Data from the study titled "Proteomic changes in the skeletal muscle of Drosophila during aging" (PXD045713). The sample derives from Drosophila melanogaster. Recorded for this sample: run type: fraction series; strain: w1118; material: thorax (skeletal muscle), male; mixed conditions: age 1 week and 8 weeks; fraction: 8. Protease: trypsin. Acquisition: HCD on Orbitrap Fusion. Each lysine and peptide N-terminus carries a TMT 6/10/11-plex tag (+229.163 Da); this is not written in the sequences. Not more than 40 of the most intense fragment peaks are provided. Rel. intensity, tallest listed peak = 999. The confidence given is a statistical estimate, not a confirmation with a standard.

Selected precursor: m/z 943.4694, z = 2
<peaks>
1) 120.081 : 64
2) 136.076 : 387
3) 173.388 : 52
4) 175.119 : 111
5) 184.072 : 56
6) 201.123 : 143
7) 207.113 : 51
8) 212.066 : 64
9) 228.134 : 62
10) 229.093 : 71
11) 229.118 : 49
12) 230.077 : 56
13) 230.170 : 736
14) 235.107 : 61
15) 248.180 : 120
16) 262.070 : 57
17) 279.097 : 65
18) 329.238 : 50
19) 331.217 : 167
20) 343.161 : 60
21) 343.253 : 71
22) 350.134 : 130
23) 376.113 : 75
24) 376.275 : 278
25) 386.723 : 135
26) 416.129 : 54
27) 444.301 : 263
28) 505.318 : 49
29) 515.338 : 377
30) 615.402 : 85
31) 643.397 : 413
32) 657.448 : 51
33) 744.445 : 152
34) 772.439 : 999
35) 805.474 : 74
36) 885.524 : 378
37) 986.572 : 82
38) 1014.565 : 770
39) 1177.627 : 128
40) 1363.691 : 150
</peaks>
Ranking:
1) TIAQELEYADLNNY (99%)
Chemical formula: C81[13C]4H129N18[15N]O29 | Error: -3.5 ppm | Share of listed intensity explained: 80% | Backbone bonds with an ion: 9 of 13 | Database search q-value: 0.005 | Protein match: MIP08601p (Tm1-RA, C1C3D3) | Location: 236-249 | Protein's organism: Drosophila melanogaster | Order not shown by the fragments: A9-D10, L11-Y14
Marked peaks: 136.076 imm Y | 201.123 internal DL-28 | 207.113 internal YA-28 | 228.134 internal LN | 229.093 internal NN | 229.118 internal DL | 230.170 whole tag | 235.107 internal YA | 279.097 y2-17 | 331.217 b1 | 343.161 internal DLN | 350.134 internal YAD | 444.301 b2 | 515.338 b3 | 615.402 a4 | 643.397 b4 | 744.445 a5 | 772.439 b5 | 885.524 b6 | 986.572 a7 | 1014.565 b7 | 1177.627 b8 | 1363.691 b10